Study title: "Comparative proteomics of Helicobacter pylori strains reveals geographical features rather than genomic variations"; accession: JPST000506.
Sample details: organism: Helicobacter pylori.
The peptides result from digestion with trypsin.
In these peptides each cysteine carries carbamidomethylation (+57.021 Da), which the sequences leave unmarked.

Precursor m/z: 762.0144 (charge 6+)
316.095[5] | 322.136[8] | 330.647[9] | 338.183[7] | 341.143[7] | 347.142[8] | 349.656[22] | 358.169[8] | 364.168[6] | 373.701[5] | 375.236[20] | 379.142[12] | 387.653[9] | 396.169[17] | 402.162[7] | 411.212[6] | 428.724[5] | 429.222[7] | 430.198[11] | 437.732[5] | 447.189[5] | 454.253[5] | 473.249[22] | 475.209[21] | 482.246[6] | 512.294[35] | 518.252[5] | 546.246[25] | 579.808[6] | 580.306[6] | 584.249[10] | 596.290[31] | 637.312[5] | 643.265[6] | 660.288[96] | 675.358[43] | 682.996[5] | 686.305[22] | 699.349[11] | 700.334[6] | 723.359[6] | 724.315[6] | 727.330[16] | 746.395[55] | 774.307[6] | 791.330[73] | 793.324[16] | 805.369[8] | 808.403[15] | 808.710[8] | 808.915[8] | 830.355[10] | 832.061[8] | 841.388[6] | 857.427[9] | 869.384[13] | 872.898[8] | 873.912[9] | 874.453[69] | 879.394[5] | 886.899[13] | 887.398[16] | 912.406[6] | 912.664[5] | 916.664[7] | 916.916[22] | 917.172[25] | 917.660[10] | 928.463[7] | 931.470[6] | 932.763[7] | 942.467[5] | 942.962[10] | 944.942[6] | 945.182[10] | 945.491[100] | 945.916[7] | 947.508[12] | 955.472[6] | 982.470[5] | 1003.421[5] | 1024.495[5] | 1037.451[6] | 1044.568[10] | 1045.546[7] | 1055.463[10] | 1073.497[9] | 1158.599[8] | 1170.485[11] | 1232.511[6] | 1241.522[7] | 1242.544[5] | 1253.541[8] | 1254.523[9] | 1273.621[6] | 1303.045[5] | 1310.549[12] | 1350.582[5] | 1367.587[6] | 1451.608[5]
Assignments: 322.136: b(6)-17^2, 330.647: b(6)^2, 338.183: y(5)^2, 373.701: y(6)^2, 375.236: y(3), 387.653: b(7)-17^2, 396.169: b(7)^2, 402.162: int. TADN, 411.212: b(4)-64, 428.724: y(7)-18^2, 437.732: y(7)^2, 447.189: int. MIDS, 473.249: y(8)^2, 475.209: b(4), 482.246: b(5)-64, 512.294: y(4), 518.252: a(5), 546.246: b(5), 579.808: y(10)^2, 580.306: y(10)^2+i, 596.290: b(6)-64, 643.265: b(6)-17, 660.288: b(6), 675.358: y(5), 682.996: y(18)^3, 723.359: y(13)^2, 727.330: b(7)-64, 746.395: y(6), 774.307: b(7)-17, 791.330: b(7), 793.324: b(14)-17^2, 830.355: b(15)^2, 832.061: y(22)^3, 857.427: y(7)-17, 874.453: y(7), 886.899: b(16)^2, 887.398: b(16)^2+i, 928.463: y(8)-17, 942.467: y(17)^2, 942.962: y(17)^2+i, 945.491: y(8), 1037.451: b(18)^2, 1044.568: y(9), 1158.599: y(10), 1273.621: y(11)
Assignment: RM[+15.9949]GNANMIDSMIHDGLWDAFNDYHMGITADNVAQAYHISR, 0.99
Calculated mass: 4566.0362 Da
Error: +1.4 ppm
Matched intensity: 64%
Precursor neutral mass: 4566.043 Da